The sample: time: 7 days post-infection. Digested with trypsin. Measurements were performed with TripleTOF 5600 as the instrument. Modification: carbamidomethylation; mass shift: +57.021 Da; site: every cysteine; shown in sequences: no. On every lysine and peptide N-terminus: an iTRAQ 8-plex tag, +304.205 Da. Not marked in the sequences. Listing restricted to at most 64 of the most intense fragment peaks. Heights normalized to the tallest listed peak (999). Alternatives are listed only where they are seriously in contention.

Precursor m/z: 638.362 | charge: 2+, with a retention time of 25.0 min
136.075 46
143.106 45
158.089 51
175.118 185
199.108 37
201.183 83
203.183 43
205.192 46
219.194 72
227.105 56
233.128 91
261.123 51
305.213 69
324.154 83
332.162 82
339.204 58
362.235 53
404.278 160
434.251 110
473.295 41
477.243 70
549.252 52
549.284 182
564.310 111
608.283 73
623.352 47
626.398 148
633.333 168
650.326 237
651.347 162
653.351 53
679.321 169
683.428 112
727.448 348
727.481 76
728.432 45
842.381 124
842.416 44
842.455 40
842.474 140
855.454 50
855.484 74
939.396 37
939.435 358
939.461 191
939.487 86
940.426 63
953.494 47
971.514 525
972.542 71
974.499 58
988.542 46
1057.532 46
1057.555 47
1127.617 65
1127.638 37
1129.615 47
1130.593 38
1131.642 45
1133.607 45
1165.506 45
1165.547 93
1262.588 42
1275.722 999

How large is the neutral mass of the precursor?
Result 1274.709 Da; calc: (m/z − 1.00728) × 2.

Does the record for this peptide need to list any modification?
No modifications to list.

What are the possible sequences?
{"EDTPLQLR": "confident"}

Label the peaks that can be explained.
175.118 [y1+], 305.213 [tag ion], 339.204 [int PLQ], 434.251 [b1+], 549.284 [b2+], 626.398 [y5+], 650.326 [b3+], 727.448 [y6+], 842.455 [b5-H2O+], 842.474 [y7+], 971.514 [b6-NH3+], 988.542 [b6+], 1275.722 [parent+]

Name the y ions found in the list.
y1, y5, y6 and y7.

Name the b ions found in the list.
b1, b2, b3 and b6.

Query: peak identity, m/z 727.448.
The ion observed at m/z 727.448 is y6+. It represents the last 6 residues (TPLQLR), charge 1+.

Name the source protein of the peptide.
Titin-cap (TCAP, A0ABI7ZQC4), residues 83 to 90.